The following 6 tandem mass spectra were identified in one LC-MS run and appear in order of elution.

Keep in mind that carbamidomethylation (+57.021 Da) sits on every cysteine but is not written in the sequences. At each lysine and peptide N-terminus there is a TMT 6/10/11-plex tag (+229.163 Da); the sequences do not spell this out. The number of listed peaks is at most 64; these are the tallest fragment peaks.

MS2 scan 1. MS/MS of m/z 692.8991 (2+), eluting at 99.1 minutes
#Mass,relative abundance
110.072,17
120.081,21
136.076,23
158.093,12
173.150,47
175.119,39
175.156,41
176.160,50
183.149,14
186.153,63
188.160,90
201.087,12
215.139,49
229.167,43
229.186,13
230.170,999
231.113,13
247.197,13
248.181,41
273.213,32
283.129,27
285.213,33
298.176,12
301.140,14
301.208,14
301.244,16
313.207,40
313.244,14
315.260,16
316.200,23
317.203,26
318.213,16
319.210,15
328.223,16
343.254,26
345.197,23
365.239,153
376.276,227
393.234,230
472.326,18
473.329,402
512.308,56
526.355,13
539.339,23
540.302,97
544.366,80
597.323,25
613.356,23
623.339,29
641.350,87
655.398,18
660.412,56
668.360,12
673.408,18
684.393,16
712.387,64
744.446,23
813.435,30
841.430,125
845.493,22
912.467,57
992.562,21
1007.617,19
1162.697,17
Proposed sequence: YFTAEAPK
Posterior probability: 99%
Mods: only the fixed ones; Chemical formula: C60[13C]8H103N11[15N]2O17; Calculated mass: 1383.7804 Da; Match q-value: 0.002; Specificity: one end was not made by the enzyme; Residues the ladder does not order: none
Peak assignments: 230.170 -> tag ion, 473.329 -> y2, 393.234 -> b1, 376.276 -> y1, 365.239 -> a1, 841.430 -> b5, 540.302 -> b2, 641.350 -> b3, 544.366 -> y3, 712.387 -> b4, 912.467 -> b6, 512.308 -> a2, 813.435 -> a5, 623.339 -> b3-18, 744.446 -> y5, 613.356 -> a3, 136.076 -> Imm-Y, 845.493 -> y6, 120.081 -> Imm-F, 992.562 -> y7, 673.408 -> y4, 655.398 -> y4-18, 684.393 -> a4, 526.355 -> y3-18, 201.087 -> int(AE)

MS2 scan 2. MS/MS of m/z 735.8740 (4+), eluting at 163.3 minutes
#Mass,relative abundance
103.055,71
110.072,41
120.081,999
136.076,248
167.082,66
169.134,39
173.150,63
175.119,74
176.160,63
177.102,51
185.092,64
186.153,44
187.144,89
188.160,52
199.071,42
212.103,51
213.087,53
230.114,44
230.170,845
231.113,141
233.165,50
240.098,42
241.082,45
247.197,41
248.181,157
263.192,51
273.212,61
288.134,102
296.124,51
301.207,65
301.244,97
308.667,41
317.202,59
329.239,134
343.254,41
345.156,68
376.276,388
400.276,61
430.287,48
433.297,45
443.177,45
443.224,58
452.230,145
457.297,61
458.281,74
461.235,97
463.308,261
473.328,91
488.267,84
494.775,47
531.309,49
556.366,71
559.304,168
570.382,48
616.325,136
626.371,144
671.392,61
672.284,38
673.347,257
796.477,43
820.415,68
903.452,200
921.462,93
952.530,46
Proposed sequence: SNGAGGFTLFAPSEEQM(ox)SSGLYSK isolated at M+1
Posterior probability: 85%
Mods: oxidation on M17; Chemical formula: C123[13C]8H201N29[15N]2O43S; Calculated mass: 2938.4424 Da; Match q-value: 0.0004; Residues the ladder does not order: N2-G3, L9-S19, G20-L21
Peak assignments: 120.081 -> Imm-F, 230.170 -> tag ion, 376.276 -> y1, 463.308 -> y2, 673.347 -> b6, 136.076 -> Imm-Y, 903.452 -> b8-18, 559.304 -> b4, 626.371 -> y3, 616.325 -> b5, 921.462 -> b8, 488.267 -> b3, 820.415 -> b7, 167.082 -> int(PS-18), 185.092 -> int(PS), 317.202 -> b1, 531.309 -> a4, 952.530 -> y7-18, 443.177 -> int(PSEE), 796.477 -> y5

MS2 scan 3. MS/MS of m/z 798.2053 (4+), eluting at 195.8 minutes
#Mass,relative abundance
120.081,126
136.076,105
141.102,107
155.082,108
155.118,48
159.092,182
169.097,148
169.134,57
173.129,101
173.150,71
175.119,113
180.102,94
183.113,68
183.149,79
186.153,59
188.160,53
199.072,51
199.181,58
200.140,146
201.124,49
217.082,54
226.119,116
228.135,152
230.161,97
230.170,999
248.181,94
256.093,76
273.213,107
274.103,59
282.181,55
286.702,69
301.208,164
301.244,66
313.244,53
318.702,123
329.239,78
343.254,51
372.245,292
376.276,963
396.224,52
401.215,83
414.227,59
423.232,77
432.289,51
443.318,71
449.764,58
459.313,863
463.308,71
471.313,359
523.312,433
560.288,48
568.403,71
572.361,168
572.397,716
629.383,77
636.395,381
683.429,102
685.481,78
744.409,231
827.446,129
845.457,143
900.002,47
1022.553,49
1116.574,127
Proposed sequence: AAVTGDTVGDPLKDTSGPALNILM(ox)K isolated at M+2
Posterior probability: 99%
Mods: oxidation on M24; Chemical formula: C131[13C]12H242N31[15N]3O44S; Calculated mass: 3186.7779 Da; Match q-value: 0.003; Residues the ladder does not order: V8-D10, P11-D14, T15-G17, P18-I22
Peak assignments: 230.170 -> tag ion, 376.276 -> y1, 459.313 -> y2-64, 572.397 -> y3-64, 523.312 -> y2, 636.395 -> y3, 471.313 -> b3, 372.245 -> b2, 744.409 -> b6, 572.361 -> b4, 301.208 -> b1, 845.457 -> b7, 827.446 -> b7-18, 1116.574 -> b10, 318.702 -> y3(2+), 226.119 -> int(GPA), 273.213 -> a1, 683.429 -> int(DPLK), 685.481 -> y4-64, 629.383 -> b5, 256.093 -> int(TGD-18), 568.403 -> int(PLK), 443.318 -> a3, 286.702 -> y3-64(2+), 274.103 -> int(TGD), 282.181 -> int(PAL), 396.224 -> int(PALN), 1022.553 -> b17(2+), 900.002 -> b14(2+)

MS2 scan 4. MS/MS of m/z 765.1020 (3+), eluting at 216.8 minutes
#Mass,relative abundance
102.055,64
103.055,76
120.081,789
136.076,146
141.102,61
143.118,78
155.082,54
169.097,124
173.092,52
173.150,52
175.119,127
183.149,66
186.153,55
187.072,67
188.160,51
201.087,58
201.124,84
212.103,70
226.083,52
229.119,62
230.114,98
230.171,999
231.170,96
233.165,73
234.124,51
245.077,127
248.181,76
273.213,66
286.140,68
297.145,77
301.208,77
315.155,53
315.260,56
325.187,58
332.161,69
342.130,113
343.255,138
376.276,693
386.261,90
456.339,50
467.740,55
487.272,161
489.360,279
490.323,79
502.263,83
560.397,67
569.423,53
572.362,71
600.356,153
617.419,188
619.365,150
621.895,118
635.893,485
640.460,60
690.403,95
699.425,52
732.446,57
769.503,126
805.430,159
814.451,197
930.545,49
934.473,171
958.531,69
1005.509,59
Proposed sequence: AGELVDVKPAYAENFLV
Posterior probability: 99%
Mods: only the fixed ones; Chemical formula: C101[13C]8H171N21[15N]2O30; Calculated mass: 2292.2771 Da; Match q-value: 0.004; Specificity: one end was not made by the enzyme; Residues the ladder does not order: G2-E3, V7-K8, P9-N14, L16-V17
Peak assignments: 230.171 -> tag ion, 120.081 -> Imm-F, 635.893 -> b8(2+), 814.451 -> b6, 487.272 -> b3, 600.356 -> b4, 136.076 -> Imm-Y, 231.170 -> y2, 301.208 -> b1, 572.362 -> a4, 332.161 -> int(PAY), 958.531 -> b14(2+), 273.213 -> a1, 102.055 -> Imm-E, 1005.509 -> y9-18, 699.425 -> b5

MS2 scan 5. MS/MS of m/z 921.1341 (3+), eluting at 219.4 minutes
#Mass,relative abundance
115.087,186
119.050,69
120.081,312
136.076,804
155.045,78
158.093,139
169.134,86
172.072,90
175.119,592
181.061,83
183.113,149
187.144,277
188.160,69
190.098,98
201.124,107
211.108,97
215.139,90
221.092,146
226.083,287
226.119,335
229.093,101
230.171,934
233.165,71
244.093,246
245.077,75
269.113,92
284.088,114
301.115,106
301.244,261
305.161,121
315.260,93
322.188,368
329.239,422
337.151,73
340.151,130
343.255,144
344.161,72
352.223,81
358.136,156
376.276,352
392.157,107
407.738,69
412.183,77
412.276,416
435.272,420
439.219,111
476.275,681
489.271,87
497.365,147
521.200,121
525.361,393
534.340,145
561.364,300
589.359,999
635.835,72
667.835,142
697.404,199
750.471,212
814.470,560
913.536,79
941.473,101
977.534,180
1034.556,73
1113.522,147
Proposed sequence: VM(ox)LPQYGGNEVTLGDEDYVLFR isolated at M+1
Posterior probability: 99%
Mods: oxidation on M2; Chemical formula: C121[13C]4H191N28[15N]O39S; Calculated mass: 2759.3679 Da; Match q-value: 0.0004; Residues the ladder does not order: P4-Q5, G8-L13, G14-D15, E16-D17
Peak assignments: 589.359 -> b3, 230.171 -> tag ion, 136.076 -> Imm-Y, 476.275 -> b2, 175.119 -> y1, 814.470 -> b5, 329.239 -> b1, 435.272 -> y3, 412.276 -> b2-64, 525.361 -> b3-64, 322.188 -> y2, 226.119 -> int(PQ), 120.081 -> Imm-F, 561.364 -> a3, 226.083 -> int(NE-18), 187.144 -> int(TL-28), 301.244 -> a1, 244.093 -> int(NE), 750.471 -> b5-64, 697.404 -> y5, 977.534 -> b6, 358.136 -> int(GGNE), 183.113 -> int(VT-18), 1113.522 -> y9, 221.092 -> int(YG), 534.340 -> y4, 158.093 -> y1-17, 305.161 -> y2-17, 392.157 -> int(YGGN), 201.124 -> int(VT), 301.115 -> int(GNE), 229.093 -> int(GGN), 941.473 -> y7, 215.139 -> int(TL), 172.072 -> int(GN), 913.536 -> b6-64, 245.077 -> int(DE), 1034.556 -> b7

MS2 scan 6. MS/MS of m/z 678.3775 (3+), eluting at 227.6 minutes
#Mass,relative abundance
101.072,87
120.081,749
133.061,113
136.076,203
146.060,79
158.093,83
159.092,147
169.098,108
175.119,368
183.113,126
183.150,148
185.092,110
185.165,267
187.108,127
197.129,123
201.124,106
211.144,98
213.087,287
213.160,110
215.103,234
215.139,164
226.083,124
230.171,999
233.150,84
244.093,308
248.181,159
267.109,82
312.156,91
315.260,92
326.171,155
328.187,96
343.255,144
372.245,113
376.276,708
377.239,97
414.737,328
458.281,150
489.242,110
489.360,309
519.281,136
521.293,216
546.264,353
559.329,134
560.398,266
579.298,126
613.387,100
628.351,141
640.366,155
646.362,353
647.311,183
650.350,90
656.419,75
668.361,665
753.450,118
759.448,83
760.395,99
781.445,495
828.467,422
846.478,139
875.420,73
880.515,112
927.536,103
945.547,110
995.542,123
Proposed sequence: IDTSISVLVDLTGANER isolated at M+1
Posterior probability: 99%
Mods: only the fixed ones; Chemical formula: C84[13C]4H151N22[15N]O31; Calculated mass: 2031.1051 Da; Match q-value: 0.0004; Residues the ladder does not order: L8-V9, A14-E16
Peak assignments: 230.171 -> tag ion, 828.467 -> b6-18, 175.119 -> y1, 646.362 -> b4, 546.264 -> y5, 647.311 -> y6, 458.281 -> b2, 343.255 -> b1, 628.351 -> b4-18, 846.478 -> b6, 559.329 -> b3, 489.242 -> y4, 945.547 -> b7, 927.536 -> b7-18, 760.395 -> y7, 328.187 -> int(LVD), 315.260 -> a1, 158.093 -> y1-17, 759.448 -> b5, 875.420 -> y8

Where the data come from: The sample comes from Emiliania huxleyi. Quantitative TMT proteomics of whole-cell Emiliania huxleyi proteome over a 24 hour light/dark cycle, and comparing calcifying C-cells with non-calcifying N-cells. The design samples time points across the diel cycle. Protease used: trypsin. Tandem mass spectra were obtained on Q Exactive HF by means of HCD fragmentation.